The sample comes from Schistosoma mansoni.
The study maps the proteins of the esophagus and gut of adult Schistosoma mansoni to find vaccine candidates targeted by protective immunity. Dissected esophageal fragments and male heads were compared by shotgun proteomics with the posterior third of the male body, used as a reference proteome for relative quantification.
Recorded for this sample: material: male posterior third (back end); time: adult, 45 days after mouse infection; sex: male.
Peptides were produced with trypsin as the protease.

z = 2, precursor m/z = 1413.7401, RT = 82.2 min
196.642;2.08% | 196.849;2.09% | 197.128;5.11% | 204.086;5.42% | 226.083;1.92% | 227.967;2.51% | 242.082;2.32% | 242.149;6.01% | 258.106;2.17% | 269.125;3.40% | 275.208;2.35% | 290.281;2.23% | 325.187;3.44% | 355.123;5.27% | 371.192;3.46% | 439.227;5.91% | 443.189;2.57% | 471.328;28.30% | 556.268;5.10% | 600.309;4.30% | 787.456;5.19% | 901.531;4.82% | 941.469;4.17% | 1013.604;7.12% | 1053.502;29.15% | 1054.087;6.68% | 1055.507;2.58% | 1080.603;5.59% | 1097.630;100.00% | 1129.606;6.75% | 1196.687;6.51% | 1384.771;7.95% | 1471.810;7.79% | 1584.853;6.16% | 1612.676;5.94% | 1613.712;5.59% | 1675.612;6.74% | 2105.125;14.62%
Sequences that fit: {"IQENATPVQNM(+15.99)LSSTVPVNSTQPVKK": 0.90}
PTMs: oxidation on M11; Formula: C120H204N34O42S; Precursor mass error: +2.2 ppm; Bond coverage: 9 of 25; Source protein: Putative rab15, 13, 10, 1, 35, 5, and (A0A3Q0KV72); Residues: 169-194
Identified fragments:
196.642;2.08% none | 196.849;2.09% none | 197.128;5.11% internal PV | 204.086;5.42% none | 226.083;1.92% none | 227.967;2.51% none | 242.082;2.32% none | 242.149;6.01% b2 | 258.106;2.17% internal QE | 269.125;3.40% none | 275.208;2.35% y2 | 290.281;2.23% none | 325.187;3.44% internal PVQ | 355.123;5.27% none | 371.192;3.46% b3 | 439.227;5.91% internal PVQN | 443.189;2.57% internal QENA | 471.328;28.30% y4 | 556.268;5.10% b5 | 600.309;4.30% none | 787.456;5.19% none | 901.531;4.82% none | 941.469;4.17% none | 1013.604;7.12% none | 1053.502;29.15% none | 1054.087;6.68% none | 1055.507;2.58% none | 1080.603;5.59% y10-NH3 | 1097.630;100.00% y10 | 1129.606;6.75% none | 1196.687;6.51% y11 | 1384.771;7.95% y13 | 1471.810;7.79% y14 | 1584.853;6.16% none | 1612.676;5.94% none | 1613.712;5.59% none | 1675.612;6.74% none | 2105.125;14.62% none